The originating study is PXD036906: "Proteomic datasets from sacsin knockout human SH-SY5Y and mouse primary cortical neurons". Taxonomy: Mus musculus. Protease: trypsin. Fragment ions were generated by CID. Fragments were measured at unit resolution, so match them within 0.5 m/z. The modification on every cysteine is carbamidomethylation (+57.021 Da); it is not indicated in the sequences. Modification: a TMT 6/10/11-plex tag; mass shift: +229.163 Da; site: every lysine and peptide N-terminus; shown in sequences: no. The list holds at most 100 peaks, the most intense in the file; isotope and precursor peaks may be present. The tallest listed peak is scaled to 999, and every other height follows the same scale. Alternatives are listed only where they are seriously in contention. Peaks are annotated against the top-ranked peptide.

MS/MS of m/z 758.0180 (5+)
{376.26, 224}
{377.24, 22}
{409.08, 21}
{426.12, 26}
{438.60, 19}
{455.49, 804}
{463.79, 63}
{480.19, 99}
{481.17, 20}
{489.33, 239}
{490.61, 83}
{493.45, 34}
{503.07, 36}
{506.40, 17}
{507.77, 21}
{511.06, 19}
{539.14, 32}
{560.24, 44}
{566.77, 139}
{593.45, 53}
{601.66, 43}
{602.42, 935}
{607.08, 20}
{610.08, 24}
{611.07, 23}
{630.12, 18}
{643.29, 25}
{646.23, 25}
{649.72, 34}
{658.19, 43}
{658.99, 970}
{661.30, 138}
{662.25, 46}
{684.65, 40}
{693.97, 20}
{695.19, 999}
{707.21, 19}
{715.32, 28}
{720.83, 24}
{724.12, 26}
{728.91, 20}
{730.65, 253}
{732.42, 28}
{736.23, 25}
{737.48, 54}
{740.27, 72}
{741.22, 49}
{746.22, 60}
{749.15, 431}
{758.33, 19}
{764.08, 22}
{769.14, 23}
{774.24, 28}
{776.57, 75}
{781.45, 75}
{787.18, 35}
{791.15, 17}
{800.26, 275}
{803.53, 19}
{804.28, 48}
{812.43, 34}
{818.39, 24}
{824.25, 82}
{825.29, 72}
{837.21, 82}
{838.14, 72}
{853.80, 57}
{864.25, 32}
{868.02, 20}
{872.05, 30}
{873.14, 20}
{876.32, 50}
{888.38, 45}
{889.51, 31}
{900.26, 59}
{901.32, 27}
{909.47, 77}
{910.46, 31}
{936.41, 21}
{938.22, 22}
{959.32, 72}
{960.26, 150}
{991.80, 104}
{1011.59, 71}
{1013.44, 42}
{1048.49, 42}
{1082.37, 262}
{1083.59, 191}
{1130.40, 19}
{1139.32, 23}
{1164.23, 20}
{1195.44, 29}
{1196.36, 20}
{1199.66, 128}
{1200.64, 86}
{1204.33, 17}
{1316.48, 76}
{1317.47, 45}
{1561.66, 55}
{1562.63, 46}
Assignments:
- 376.26: y1+ +K
- 489.33: y2+ +I
- 602.42: y3+ +L
- 455.49: y6++ +PPL
- 695.19: y11++
- 730.65: y12++ +A
- 868.02: y14++ +QF
- 1082.37: y18++
- 646.23: b4+
- 876.32: b6+ +TE
- 566.77: b8++ +QQ
- 658.99: b10++ +AL
- 1199.66: b20++
- 377.24: y1+ isotope
Ranking:
- TEADTEQQALPLPDLAEQFAPPDVAPPLLIK | 99%
Monoisotopic mass: 3785.0545 Da
Matched intensity: 53%
Backbone bonds with an ion: 12 of 30
Stretches of unproven order: T1-D4, T5-E6, A9-L10, P11-P13, D14-E17, Q18-F19, P21-A25, P26-L28